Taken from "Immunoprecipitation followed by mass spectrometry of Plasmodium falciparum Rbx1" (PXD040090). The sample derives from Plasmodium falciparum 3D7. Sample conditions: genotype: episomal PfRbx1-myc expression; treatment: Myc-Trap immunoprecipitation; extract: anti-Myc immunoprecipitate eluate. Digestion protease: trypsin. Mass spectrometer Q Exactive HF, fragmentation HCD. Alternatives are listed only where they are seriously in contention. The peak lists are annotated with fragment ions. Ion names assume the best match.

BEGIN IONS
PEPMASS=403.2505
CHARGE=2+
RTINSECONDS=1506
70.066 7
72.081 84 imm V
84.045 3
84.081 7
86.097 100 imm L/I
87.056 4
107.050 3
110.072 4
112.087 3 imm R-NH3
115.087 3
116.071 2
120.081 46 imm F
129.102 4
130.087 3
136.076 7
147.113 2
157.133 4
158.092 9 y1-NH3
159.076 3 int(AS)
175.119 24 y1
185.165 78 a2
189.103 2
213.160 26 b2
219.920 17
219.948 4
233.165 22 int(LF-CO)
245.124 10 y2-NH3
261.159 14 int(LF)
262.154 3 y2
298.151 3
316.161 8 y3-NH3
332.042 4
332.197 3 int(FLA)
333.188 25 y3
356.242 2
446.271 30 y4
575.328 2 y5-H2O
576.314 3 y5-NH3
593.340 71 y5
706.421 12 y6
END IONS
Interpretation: VLFLASR [0.99]
Mods: none
From protein: Golgi protein 2 (PF3D7_1123500, Q8IIC8)
Protein positions: 719-725
Precursor neutral mass: 804.486 Da
Order not fixed by the main ion series: none